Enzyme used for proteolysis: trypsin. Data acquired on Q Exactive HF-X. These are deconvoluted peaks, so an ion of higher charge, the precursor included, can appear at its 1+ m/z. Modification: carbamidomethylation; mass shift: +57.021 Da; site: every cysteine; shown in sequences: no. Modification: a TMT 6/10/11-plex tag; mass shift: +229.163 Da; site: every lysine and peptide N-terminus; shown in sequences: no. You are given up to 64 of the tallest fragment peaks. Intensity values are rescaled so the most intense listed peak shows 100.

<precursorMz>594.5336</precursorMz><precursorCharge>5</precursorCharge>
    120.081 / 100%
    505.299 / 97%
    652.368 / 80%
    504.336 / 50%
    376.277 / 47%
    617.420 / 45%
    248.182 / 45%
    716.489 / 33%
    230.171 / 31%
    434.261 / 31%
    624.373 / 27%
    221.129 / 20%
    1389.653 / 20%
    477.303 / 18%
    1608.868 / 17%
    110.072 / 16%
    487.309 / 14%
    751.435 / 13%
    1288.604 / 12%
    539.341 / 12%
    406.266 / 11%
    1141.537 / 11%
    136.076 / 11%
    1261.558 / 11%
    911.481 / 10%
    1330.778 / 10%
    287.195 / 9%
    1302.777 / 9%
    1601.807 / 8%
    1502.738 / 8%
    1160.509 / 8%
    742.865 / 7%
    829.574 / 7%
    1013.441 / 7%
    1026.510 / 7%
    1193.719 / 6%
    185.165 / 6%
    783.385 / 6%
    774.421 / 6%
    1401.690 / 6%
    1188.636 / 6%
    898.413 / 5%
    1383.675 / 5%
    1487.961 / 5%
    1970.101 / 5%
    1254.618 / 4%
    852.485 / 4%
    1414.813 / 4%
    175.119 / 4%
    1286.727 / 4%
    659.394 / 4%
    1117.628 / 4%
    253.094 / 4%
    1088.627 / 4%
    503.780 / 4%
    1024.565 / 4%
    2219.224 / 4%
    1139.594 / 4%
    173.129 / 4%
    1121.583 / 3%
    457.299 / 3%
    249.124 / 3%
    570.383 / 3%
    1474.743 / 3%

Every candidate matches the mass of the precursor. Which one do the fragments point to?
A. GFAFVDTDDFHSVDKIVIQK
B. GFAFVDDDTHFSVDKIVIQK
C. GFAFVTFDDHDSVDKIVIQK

Best fit: C
Counting the matched b and y ions gives 11 for A, 11 for B and 13 for C.

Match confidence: secure, 99%
Peak annotations:
120.081: F immonium
505.299: b3
652.368: b4
504.336: y2
376.277: y1
617.420: y3
716.489: y4
230.171: whole tag
434.261: b2
624.373: a4
221.129: int(TF-CO)
477.303: a3
110.072: H immonium
487.309: y2-NH3
751.435: b5
406.266: a2
287.195: b1
829.574: y5
1487.961: y9
1970.101: y13
852.485: b6
659.394: int(SVDK)
253.094: int(DH)
249.124: int(TF)